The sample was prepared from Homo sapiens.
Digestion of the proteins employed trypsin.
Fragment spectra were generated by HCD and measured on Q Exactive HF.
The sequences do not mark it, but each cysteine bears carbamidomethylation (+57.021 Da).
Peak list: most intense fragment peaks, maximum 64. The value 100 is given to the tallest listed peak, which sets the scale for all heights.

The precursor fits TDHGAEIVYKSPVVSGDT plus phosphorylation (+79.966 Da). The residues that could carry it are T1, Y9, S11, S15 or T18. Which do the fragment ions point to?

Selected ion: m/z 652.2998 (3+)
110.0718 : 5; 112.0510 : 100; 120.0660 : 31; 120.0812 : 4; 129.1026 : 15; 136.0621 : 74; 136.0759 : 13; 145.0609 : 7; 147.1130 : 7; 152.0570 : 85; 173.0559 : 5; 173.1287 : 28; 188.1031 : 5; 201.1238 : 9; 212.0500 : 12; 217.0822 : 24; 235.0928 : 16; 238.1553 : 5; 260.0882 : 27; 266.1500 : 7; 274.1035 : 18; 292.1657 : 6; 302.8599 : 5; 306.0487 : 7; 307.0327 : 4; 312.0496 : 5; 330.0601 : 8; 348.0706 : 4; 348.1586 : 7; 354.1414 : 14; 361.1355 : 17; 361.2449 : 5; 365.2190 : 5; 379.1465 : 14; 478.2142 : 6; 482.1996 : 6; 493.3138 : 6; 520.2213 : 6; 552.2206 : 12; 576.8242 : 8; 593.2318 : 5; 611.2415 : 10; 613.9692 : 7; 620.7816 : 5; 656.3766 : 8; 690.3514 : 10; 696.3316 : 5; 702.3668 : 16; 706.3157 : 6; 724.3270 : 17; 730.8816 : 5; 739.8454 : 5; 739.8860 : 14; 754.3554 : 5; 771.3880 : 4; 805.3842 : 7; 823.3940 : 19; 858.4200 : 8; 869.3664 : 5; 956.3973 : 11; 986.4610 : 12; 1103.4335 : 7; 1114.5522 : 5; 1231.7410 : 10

Placement on S11 fits b(9) at 986.4610 and b(10) at 1114.5522; placement on Y9 does not. y(4) at 379.1465 and y(5) at 478.2142 can be matched with the modification on S11, but not with it on S15. For y(1) at 120.0660, y(2) at 235.0928 and y(4) at 379.1465, S11 gives a match and placement on T18 gives none. The modification resides on S11; written in full, TDHGAEIVYKS[+79.9663]PVVSGDT.

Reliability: 99%
Assigned peaks: {"120.0660": "y(1)", "235.0928": "y(2)", "379.1465": "y(4)", "478.2142": "y(5)", "217.0822": "b(2)", "354.1414": "b(3)", "482.1996": "b(5)", "611.2415": "b(6)", "724.3270": "b(7)", "823.3940": "b(8)", "986.4610": "b(9)", "1114.5522": "b(10)", "274.1035": "y(3)-H2O", "361.1355": "y(4)-H2O", "593.2318": "b(6)-H2O", "706.3157": "b(7)-H2O", "805.3842": "b(8)-H2O", "690.3514": "b(13)-H3PO4 2+", "739.8860": "b(14)-H3PO4 2+", "696.3316": "a(7)", "260.0882": "internal SGD", "110.0718": "H immonium", "136.0759": "Y immonium"}